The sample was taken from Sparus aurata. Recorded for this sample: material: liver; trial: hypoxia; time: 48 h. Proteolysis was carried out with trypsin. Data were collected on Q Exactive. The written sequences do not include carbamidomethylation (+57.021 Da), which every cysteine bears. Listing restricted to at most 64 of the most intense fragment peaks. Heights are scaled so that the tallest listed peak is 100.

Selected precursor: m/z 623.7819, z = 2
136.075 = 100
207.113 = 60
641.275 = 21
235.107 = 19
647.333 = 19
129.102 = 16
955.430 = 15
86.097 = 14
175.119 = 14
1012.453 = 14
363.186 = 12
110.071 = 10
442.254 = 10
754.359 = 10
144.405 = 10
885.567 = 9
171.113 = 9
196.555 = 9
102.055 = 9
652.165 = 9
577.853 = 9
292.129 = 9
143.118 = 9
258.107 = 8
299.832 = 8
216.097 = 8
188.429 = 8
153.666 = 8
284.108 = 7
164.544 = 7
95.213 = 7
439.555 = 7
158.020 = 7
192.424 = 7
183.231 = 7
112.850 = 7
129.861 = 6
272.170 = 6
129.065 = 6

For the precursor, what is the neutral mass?
Taking the proton mass 1.00728 off the m/z and then multiplying by 2 gives 1245.549 Da.

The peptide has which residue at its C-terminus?
Lysine (K).

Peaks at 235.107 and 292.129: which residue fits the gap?
The difference is 57.022, which corresponds to glycine (G), residue mass 57.021.

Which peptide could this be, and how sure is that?
AYGSNIDYSEK 99%

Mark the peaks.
{"86.097": "Imm-L/I", "102.055": "Imm-E", "129.102": "y1-18", "136.075": "Imm-Y", "207.113": "a2", "235.107": "b2", "292.129": "b3", "363.186": "y3", "641.275": "y5", "754.359": "y6", "955.430": "y8", "1012.453": "y9"}